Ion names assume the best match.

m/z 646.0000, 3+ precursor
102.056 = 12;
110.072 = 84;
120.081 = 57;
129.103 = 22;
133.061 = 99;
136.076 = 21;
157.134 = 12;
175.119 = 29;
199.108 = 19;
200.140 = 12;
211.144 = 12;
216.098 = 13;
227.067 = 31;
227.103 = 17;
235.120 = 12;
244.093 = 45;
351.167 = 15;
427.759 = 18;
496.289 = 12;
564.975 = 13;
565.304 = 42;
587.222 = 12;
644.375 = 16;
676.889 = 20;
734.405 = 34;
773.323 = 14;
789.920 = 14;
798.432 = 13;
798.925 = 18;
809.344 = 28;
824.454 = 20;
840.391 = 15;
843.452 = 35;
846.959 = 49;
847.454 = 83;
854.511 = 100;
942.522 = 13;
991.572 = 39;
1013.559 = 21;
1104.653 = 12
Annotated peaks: 175.119 y_1 | 644.375 y_5 | 854.511 y_7 | 427.759 y_7^2 | 991.572 y_8 | 496.289 y_8^2 | 1104.653 y_9 | 676.889 y_11^2 | 798.432 y_13^2 | 846.959 y_14^2 | 564.975 y_14^3 | 244.093 b_2 | 789.920 y_13-NH3^2 | 227.067 b_2-NH3 | 216.098 a_2 | 199.108 internal PE-CO | 211.144 internal PI | 227.103 internal PE | 235.120 internal HP | 102.056 imm. E | 110.072 imm. H | 120.081 imm. F | 847.454 y_14^2 M+1
Matches:
1. DQPENTFLHPIIQIDR [fairly high]
PTMs: none
Chemical formula: C86H134N24O27
Calculated mass: 1934.9850 Da
Error: -3.5 ppm
Share of listed intensity explained: 62%
Bond coverage: 8 of 15
Protein: Thyroxine-binding globulin (SERPINA7, P05543)
Protein positions: 374-389
Organism: Homo sapiens
Observed mass: 1934.978 Da

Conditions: Derived from Homo sapiens. Recorded for this sample: material: blood plasma. Fragmentation was done with HCD.